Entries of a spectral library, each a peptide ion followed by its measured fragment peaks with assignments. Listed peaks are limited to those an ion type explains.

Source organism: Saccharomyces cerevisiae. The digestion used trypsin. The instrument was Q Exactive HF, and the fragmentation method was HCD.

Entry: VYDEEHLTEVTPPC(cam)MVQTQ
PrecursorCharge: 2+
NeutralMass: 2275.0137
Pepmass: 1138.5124
ions:
- m_z: 110.072
  RelativeIntensity: 179
  ann: "imm(H)"
- m_z: 136.076
  RelativeIntensity: 95
  ann: "imm(Y)"
- m_z: 147.077
  RelativeIntensity: 161
  ann: "y1"
- m_z: 183.113
  RelativeIntensity: 133
  ann: "VT-H2O internal"
- m_z: 201.124
  RelativeIntensity: 86
  ann: "VT internal"
- m_z: 248.125
  RelativeIntensity: 237
  ann: "y2"
- m_z: 358.172
  RelativeIntensity: 170
  ann: "y3-H2O"
- m_z: 376.184
  RelativeIntensity: 106
  ann: "y3"
- m_z: 486.185
  RelativeIntensity: 129
  ann: "PPC(cam)M internal"
- m_z: 585.252
  RelativeIntensity: 218
  ann: "PPC(cam)MV internal"
- m_z: 713.312
  RelativeIntensity: 233
  ann: "PPC(cam)MVQ internal"
- m_z: 773.315
  RelativeIntensity: 210
  ann: "b6"
- m_z: 863.374
  RelativeIntensity: 101
  ann: "y7"
- m_z: 886.397
  RelativeIntensity: 359
  ann: "b7"
- m_z: 942.423
  RelativeIntensity: 166
  ann: "y8-H2O"
- m_z: 943.412
  RelativeIntensity: 125
  ann: "y8-NH3"
- m_z: 960.429
  RelativeIntensity: 999
  ann: "y8"
- m_z: 987.446
  RelativeIntensity: 194
  ann: "b8"
- m_z: 1061.476
  RelativeIntensity: 149
  ann: "y9"
- m_z: 1098.474
  RelativeIntensity: 136
  ann: "b9-H2O"
- m_z: 1116.486
  RelativeIntensity: 310
  ann: "b9"
- m_z: 1215.557
  RelativeIntensity: 449
  ann: "b10"
- m_z: 1272.569
  RelativeIntensity: 118
  ann: "y11-NH3"
- m_z: 1298.595
  RelativeIntensity: 580
  ann: "b11-H2O"
- m_z: 1316.606
  RelativeIntensity: 442
  ann: "b11"
P(correct): 99%

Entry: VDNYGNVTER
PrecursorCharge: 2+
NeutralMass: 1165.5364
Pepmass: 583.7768
ions:
- m_z: 136.076
  RelativeIntensity: 134
  ann: "imm(Y)"
- m_z: 175.119
  RelativeIntensity: 213
  ann: "y1"
- m_z: 187.108
  RelativeIntensity: 147
  ann: "a2"
- m_z: 215.103
  RelativeIntensity: 225
  ann: "b2"
- m_z: 304.163
  RelativeIntensity: 68
  ann: "y2"
- m_z: 329.146
  RelativeIntensity: 189
  ann: "b3"
- m_z: 405.210
  RelativeIntensity: 214
  ann: "y3"
- m_z: 504.277
  RelativeIntensity: 117
  ann: "y4"
- m_z: 618.323
  RelativeIntensity: 164
  ann: "y5"
- m_z: 675.343
  RelativeIntensity: 999
  ann: "y6"
- m_z: 838.406
  RelativeIntensity: 375
  ann: "y7"
- m_z: 935.417
  RelativeIntensity: 95
  ann: "y8-NH3"
- m_z: 952.450
  RelativeIntensity: 416
  ann: "y8"
- m_z: 1050.444
  RelativeIntensity: 155
  ann: "y9-NH3"
- m_z: 1067.477
  RelativeIntensity: 318
  ann: "y9"
P(correct): 99%

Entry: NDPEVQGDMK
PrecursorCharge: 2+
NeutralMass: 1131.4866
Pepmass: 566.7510
ions:
- m_z: 129.102
  RelativeIntensity: 999
  ann: "y1-H2O"
- m_z: 130.086
  RelativeIntensity: 239
  ann: "y1-NH3"
- m_z: 147.113
  RelativeIntensity: 435
  ann: "y1"
- m_z: 202.082
  RelativeIntensity: 438
  ann: "a2"
- m_z: 230.077
  RelativeIntensity: 298
  ann: "b2"
- m_z: 278.153
  RelativeIntensity: 424
  ann: "y2"
- m_z: 326.172
  RelativeIntensity: 140
  ann: "PEV internal"
- m_z: 450.205
  RelativeIntensity: 199
  ann: "y4"
- m_z: 452.216
  RelativeIntensity: 506
  ann: "y8²⁺"
- m_z: 561.235
  RelativeIntensity: 132
  ann: "y5-NH3"
- m_z: 578.261
  RelativeIntensity: 229
  ann: "y5"
- m_z: 626.276
  RelativeIntensity: 282
  ann: "PEVQGD internal"
- m_z: 677.330
  RelativeIntensity: 500
  ann: "y6"
- m_z: 806.374
  RelativeIntensity: 308
  ann: "y7"
- m_z: 903.424
  RelativeIntensity: 806
  ann: "y8"
P(correct): 99%

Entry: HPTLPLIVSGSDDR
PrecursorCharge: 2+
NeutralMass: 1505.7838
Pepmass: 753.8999
ions:
- m_z: 110.072
  RelativeIntensity: 289
  ann: "imm(H)"
- m_z: 175.119
  RelativeIntensity: 144
  ann: "y1"
- m_z: 181.097
  RelativeIntensity: 76
  ann: "PT-H2O internal"
- m_z: 183.149
  RelativeIntensity: 158
  ann: "LP-CO internal"
- m_z: 187.144
  RelativeIntensity: 63
  ann: "TL-CO internal"
- m_z: 197.129
  RelativeIntensity: 108
  ann: "TL-H2O internal"
- m_z: 199.108
  RelativeIntensity: 54
  ann: "PT internal"
- m_z: 211.144
  RelativeIntensity: 281
  ann: "LP internal"
- m_z: 215.138
  RelativeIntensity: 67
  ann: "TL internal"
- m_z: 235.119
  RelativeIntensity: 999
  ann: "b2"
- m_z: 273.119
  RelativeIntensity: 76
  ann: "y2-NH3"
- m_z: 290.146
  RelativeIntensity: 204
  ann: "y2"
- m_z: 431.241
  RelativeIntensity: 57
  ann: "b4-H2O"
- m_z: 636.257
  RelativeIntensity: 78
  ann: "y6"
- m_z: 685.373
  RelativeIntensity: 52
  ann: "y13²⁺"
- m_z: 735.322
  RelativeIntensity: 117
  ann: "y7"
- m_z: 744.895
  RelativeIntensity: 446
  ann: "parent-H2O²⁺"
- m_z: 848.414
  RelativeIntensity: 81
  ann: "y8"
- m_z: 1058.549
  RelativeIntensity: 589
  ann: "y10"
- m_z: 1171.635
  RelativeIntensity: 151
  ann: "y11"
- m_z: 1254.672
  RelativeIntensity: 323
  ann: "y12-H2O"
- m_z: 1272.680
  RelativeIntensity: 251
  ann: "y12"
- m_z: 1369.734
  RelativeIntensity: 150
  ann: "y13"
P(correct): 99%

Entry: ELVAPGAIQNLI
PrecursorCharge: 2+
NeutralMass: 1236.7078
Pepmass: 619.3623
ions:
- m_z: 132.102
  RelativeIntensity: 124
  ann: "y1"
- m_z: 215.139
  RelativeIntensity: 999
  ann: "a2"
- m_z: 225.124
  RelativeIntensity: 133
  ann: "b2-H2O"
- m_z: 226.119
  RelativeIntensity: 212
  ann: "APG internal"
- m_z: 242.150
  RelativeIntensity: 137
  ann: "GAI internal"
- m_z: 243.135
  RelativeIntensity: 793
  ann: "b2"
- m_z: 245.186
  RelativeIntensity: 112
  ann: "y2"
- m_z: 314.208
  RelativeIntensity: 154
  ann: "a3"
- m_z: 324.192
  RelativeIntensity: 449
  ann: "b3-H2O"
- m_z: 325.187
  RelativeIntensity: 139
  ann: "VAPG internal"
- m_z: 339.205
  RelativeIntensity: 208
  ann: "PGAI internal"
- m_z: 342.203
  RelativeIntensity: 382
  ann: "b3"
- m_z: 356.191
  RelativeIntensity: 138
  ann: "IQN internal"
- m_z: 413.237
  RelativeIntensity: 108
  ann: "b4"
- m_z: 467.263
  RelativeIntensity: 318
  ann: "PGAIQ internal"
- m_z: 469.279
  RelativeIntensity: 126
  ann: "y4-H2O"
- m_z: 581.305
  RelativeIntensity: 442
  ann: "PGAIQN internal"
- m_z: 638.353
  RelativeIntensity: 273
  ann: "b7"
- m_z: 751.436
  RelativeIntensity: 188
  ann: "b8"
- m_z: 825.484
  RelativeIntensity: 264
  ann: "y8"
- m_z: 879.500
  RelativeIntensity: 121
  ann: "b9"
P(correct): 99%